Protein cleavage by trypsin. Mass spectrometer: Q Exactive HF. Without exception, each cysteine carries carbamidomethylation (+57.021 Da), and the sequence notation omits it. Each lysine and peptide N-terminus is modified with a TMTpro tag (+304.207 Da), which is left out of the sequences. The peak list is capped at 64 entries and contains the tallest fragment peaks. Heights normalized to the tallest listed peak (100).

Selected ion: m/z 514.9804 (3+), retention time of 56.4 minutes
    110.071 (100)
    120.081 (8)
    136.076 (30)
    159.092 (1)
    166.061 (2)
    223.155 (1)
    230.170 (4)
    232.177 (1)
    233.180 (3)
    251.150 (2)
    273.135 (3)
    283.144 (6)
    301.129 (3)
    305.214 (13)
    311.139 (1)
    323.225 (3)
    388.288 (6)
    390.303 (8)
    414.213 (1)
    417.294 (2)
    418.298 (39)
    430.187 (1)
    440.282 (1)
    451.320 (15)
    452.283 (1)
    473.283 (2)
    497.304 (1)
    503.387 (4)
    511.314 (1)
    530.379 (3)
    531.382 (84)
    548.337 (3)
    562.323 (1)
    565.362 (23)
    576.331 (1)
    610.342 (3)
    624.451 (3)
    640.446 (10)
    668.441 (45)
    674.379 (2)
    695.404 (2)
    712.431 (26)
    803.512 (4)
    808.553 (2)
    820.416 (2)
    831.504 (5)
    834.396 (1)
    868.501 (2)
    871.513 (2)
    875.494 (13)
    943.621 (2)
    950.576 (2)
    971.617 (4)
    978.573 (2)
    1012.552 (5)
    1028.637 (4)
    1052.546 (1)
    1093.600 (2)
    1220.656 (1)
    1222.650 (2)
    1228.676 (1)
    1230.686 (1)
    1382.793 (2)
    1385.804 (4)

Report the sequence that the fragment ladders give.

Precursor neutral mass is 1541.919 Da (m/z 514.9804, charge state 3+).

y series, reading in from the C-terminus, initial value water plus a proton (19.018):
y1 451.320: +432.302 = K(+304.21)
y2 565.362: +114.042 = N
y3 712.431: +147.069 = F
y4 875.494: +163.063 = Y
y5 1012.552: +137.058 = H
Remaining mass between the last y ion and MH+: 530.37 = perhaps L/I + L/I, after taking off the terminal +304.21

In the b series, reading runs from the N-terminus and begins at a proton (1.007):
b1 418.298: +417.291 = L/I with the terminal +304.21
b2 531.382: +113.084 = L/I
b3 668.441: +137.059 = H
b4 831.504: +163.063 = Y
b5 978.573: +147.069 = F
What remains between the final b ion and the whole peptide (MH+, less water)? 546.34 = perhaps K(+304.21) + N (order unknown)

The matching sequence is IIHYFNK, which has a calculated mass of 1541.922 Da. Note that the steps do not separate L from I.

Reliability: 99%
Identified fragments: imm(H) (110.071); imm(F) (120.081); imm(Y) (136.076); IH-CO internal (223.155); IH internal (251.150); HY-CO internal (273.135); YF-CO internal (283.144); HY internal (301.129); intact tag (305.214); YF internal (311.139); a1 (390.303); IHY internal (414.213); b1 (418.298); y1 (451.320); a2 (503.387); b2 (531.382); y2-NH3 (548.337); y2 (565.362); a3 (640.446); b3 (668.441); y3-NH3 (695.404); y3 (712.431); a4 (803.512); b4 (831.504); y4 (875.494); a5 (950.576); b5 (978.573); y5 (1012.552)
Likely also present: WAEELHALNR (3+, m/z 514.95): y4 (473.283); y5 (610.342); b4 (820.416); y9 (1052.546)